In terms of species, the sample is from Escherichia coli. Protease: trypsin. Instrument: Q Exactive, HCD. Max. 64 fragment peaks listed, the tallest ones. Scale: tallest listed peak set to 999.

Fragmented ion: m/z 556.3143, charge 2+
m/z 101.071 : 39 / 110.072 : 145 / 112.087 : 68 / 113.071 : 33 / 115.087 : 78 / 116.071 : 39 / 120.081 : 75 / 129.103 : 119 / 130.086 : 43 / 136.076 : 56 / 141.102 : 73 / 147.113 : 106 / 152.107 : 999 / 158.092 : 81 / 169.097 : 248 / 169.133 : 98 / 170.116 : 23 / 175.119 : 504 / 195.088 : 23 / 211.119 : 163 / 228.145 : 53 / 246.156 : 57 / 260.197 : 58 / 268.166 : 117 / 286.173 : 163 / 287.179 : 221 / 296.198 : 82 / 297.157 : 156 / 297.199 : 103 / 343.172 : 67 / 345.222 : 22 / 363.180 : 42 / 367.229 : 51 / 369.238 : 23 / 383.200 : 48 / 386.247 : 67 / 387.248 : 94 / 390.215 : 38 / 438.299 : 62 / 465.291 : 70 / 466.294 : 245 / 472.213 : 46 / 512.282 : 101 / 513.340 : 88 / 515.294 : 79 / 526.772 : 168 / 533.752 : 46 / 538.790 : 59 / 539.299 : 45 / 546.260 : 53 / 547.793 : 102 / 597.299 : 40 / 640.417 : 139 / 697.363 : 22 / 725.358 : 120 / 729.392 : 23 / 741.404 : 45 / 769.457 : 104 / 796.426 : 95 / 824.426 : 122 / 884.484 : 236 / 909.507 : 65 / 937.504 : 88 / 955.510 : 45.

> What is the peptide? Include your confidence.
ARDEGK[Crotonyl]VLR - 99%

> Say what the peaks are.
- imm. R-17, 112.087
- y1-17, 158.092
- y1, 175.119
- b2-17, 211.119
- b2, 228.145
- b3, 343.172
- b6^2, 363.180
- b4, 472.213
- y8-17^2, 512.282
- y5, 640.417
- a6, 697.363
- b6, 725.358
- y6, 769.457
- a7, 796.426
- b7, 824.426
- y7, 884.484
- b8, 937.504